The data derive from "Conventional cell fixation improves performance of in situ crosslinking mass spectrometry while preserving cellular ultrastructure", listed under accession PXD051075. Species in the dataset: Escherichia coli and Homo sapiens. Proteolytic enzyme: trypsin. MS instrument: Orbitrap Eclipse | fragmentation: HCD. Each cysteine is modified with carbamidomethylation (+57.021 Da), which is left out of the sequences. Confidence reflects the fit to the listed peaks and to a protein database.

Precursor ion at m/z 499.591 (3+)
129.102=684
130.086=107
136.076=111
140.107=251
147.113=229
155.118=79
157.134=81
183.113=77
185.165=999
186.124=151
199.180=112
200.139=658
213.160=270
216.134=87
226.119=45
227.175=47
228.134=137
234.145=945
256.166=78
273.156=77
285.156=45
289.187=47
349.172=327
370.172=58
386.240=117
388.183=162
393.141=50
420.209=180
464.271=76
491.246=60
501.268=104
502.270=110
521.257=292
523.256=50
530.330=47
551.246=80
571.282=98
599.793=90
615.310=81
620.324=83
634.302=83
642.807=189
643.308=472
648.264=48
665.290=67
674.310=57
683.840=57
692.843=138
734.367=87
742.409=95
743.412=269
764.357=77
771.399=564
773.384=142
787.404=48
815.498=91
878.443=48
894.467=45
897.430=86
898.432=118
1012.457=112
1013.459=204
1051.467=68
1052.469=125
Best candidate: IVSGKDYNVTAN(deam)SK
Match confidence: 99%
Chemical formula: C64H105N17O24
Theoretical neutral mass: 1495.7518 Da
Bond coverage: 10 of 13
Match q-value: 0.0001
Protein: L-lactate dehydrogenase A chain (LDHA, P00338)
Protein positions: 77-90
Taxon: Homo sapiens
Precursor neutral mass: 1495.751 Da
Residues whose order the peaks leave open: I1-V2, S3-K5
Fragment matches: 147.113: y1; 234.145: y2; 349.172: y3; 420.209: y4; 521.257: y5; 620.324: y6; 734.367: y7; 897.430: y8; 1012.457: y9; 642.807: y12^2; 213.160: b2; 129.102: y1-18; 130.086: y1-17; 216.134: y2-18; 185.165: a2; 273.156: int. SGK; 388.183: int. SGKD; 393.141: int. DYN; 136.076: imm. Y